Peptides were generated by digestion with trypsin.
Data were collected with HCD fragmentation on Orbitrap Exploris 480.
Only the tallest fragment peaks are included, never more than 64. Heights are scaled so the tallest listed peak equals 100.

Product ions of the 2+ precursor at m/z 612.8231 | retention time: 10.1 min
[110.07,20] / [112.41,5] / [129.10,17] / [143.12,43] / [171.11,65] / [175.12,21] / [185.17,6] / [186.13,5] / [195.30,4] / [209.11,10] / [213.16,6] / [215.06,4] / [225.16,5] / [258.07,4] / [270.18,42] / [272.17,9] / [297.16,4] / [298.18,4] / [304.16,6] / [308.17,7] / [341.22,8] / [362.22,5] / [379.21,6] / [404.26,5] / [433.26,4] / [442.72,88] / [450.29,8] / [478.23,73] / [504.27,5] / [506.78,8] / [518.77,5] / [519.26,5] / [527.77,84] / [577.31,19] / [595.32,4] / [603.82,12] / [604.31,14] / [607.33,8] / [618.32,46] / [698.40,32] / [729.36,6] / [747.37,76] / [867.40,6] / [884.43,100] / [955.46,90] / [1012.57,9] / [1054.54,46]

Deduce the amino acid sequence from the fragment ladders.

Precursor neutral mass is 1223.632 Da (m/z 612.8231, charge state 2+).

y series from the C-terminal end, starting value H2O + H+ (19.018):
y1 175.12: +156.10 = R
y2 304.16: +129.04 = E
y4 504.27: +200.11 = maybe L/I + S, or T + V; order not shown
y5 618.32: +114.05 = N
y6 747.37: +129.05 = E
y7 884.43: +137.06 = H
y8 955.46: +71.03 = A
y9 1054.54: +99.08 = V
Last y ion to whole peptide (MH+): 170.10 = maybe A + V, or G + L/I; order not shown

b series, reading in from the N-terminus, initial value a proton (1.007):
b2 171.11: +170.10 = maybe A + V, or G + L/I; order not shown
b3 270.18: +99.07 = V
b4 341.22: +71.04 = A
b6 607.33: +266.11 = maybe E + H; order not shown

What the steps support is [170.10]VAHEN[200.11]ER; they leave the rest open.

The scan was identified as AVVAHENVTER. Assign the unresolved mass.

170.10 = AV (calculated 170.106)
200.11 = VT (calculated 200.116)
Whole peptide: calculated 1223.626 Da, measured 1223.632.

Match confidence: 0.99
Peak assignments: y7 at 884.43; y8 at 955.46; y7++ at 442.72; y9++ at 527.77; y6 at 747.37; y8++ at 478.23; b2 at 171.11; y9 at 1054.54; y5 at 618.32; a2 at 143.12; b3 at 270.18; y1 at 175.12; imm. H at 110.07; y10++ at 577.31; parent-NH3++ at 604.31; parent-H2O++ at 603.82; int(AH) at 209.11; b4 at 341.22; b6 at 607.33; int(VAH) at 308.17; y6-H2O at 729.36; y7-NH3 at 867.40; y2 at 304.16; y9-H2O++ at 518.77; y4 at 504.27